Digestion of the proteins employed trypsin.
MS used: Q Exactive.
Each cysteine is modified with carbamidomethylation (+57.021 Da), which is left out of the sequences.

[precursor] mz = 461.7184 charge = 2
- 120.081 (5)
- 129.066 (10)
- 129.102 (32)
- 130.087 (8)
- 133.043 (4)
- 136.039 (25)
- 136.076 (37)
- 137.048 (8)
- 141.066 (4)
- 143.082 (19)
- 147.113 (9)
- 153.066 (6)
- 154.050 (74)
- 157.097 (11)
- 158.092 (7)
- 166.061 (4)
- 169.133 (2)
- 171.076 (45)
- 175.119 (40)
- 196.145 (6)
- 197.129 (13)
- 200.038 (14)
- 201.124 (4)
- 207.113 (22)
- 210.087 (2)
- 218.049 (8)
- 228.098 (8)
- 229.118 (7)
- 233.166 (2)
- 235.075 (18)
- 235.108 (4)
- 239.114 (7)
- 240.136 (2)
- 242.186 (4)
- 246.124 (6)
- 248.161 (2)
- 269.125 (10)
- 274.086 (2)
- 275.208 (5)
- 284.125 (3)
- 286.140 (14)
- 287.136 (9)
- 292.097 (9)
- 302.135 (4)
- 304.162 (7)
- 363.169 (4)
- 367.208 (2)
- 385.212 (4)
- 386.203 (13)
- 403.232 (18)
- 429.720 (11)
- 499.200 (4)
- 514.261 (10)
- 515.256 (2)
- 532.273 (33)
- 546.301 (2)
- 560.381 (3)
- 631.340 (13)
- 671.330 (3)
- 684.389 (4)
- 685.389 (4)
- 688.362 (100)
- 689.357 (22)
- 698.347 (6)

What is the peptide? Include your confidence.
SM[+15.9949]GVEVER
Posterior probability: 99%

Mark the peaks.
158.09 = y1-NH3, 171.08 = b2-CH4SO, 175.12 = y1, 228.10 = b3-CH4SO, 235.08 = b2, 274.09 = b3-H2O, 286.14 = internal-GVE, 287.14 = y2-NH3, 292.10 = b3, 304.16 = y2, 386.20 = y3-NH3, 403.23 = y3, 429.72 = precursor-CH4SO++, 514.26 = y4-H2O, 532.27 = y4, 631.34 = y5, 671.33 = y6-NH3, 688.36 = y6

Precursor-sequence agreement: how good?
Theoretical m/z = 461.7186, thus error = -0.4 ppm.

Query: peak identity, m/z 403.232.
m/z 403.232 is identified as y3, representing the last 3 residues (VER), charge 1+.

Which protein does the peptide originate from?
Large ribosomal subunit protein uL11 (rplK, P62443), residues 136 to 143.